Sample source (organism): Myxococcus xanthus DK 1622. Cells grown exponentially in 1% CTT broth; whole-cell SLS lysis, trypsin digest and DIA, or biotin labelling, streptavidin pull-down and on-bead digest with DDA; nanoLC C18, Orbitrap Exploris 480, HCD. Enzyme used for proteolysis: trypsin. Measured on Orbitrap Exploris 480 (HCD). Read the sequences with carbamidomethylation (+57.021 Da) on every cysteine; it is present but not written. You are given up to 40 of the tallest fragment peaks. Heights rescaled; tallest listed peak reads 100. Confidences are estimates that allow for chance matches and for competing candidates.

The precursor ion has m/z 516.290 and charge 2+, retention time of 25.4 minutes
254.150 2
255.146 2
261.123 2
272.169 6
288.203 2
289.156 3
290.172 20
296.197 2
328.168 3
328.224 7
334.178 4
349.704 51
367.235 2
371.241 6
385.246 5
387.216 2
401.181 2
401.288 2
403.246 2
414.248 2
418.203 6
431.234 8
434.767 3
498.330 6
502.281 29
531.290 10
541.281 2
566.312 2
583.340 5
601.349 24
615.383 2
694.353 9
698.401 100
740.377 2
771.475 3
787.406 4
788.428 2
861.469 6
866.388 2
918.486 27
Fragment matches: 255.146: y2-NH3, 261.123: internal YP, 272.169: y2, 328.168: internal PVM, 334.178: b3, 349.704: y6^2, 371.241: y3, 387.216: internal MVR, 502.281: y4, 583.340: internal PVMVR, 601.349: y5, 698.401: y6, 861.469: y7, 918.486: y8
Best candidate: IGYPVMVRP
Match confidence: 99%
Also possible: n/a
Monoisotopic mass: 1030.5634 Da
Matched intensity: 70%
Bond coverage: 7 of 8
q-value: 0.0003
Source protein: Carbamoyl phosphate synthase large chain (carB, Q1D6Y8)
Neutral mass: 1030.565 Da
Peptide ends: one end was not made by the enzyme
Stretches of unproven order: R8-P9